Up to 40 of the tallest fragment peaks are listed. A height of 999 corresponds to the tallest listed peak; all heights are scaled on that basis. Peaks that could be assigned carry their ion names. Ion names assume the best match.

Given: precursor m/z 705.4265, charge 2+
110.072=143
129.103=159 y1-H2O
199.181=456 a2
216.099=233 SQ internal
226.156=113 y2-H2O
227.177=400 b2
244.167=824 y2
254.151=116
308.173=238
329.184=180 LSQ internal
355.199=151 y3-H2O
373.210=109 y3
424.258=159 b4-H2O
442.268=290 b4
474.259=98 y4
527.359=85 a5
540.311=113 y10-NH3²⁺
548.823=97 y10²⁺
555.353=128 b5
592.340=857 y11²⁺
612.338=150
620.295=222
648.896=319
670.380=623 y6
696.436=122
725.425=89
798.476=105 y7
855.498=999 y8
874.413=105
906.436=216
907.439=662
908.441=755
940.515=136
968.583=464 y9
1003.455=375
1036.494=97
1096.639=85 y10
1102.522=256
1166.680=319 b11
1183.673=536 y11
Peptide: ILSQIGKPVTEPK
Confidence: 99%
Modified residues: none; Molecular formula: C64H112N16O19; Monoisotopic mass: 1408.8290 Da; Share of listed intensity explained: 65%; Taxon: Methanococcus maripaludis; Neutral mass: 1408.838 Da

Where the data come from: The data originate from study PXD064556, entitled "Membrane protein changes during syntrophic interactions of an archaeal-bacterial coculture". The study's record names Nitratidesulfovibrio vulgaris str. Hildenborough and Methanococcus maripaludis S2. The digest was prepared with trypsin. Acquisition details: instrument Orbitrap Exploris 480, fragmentation HCD.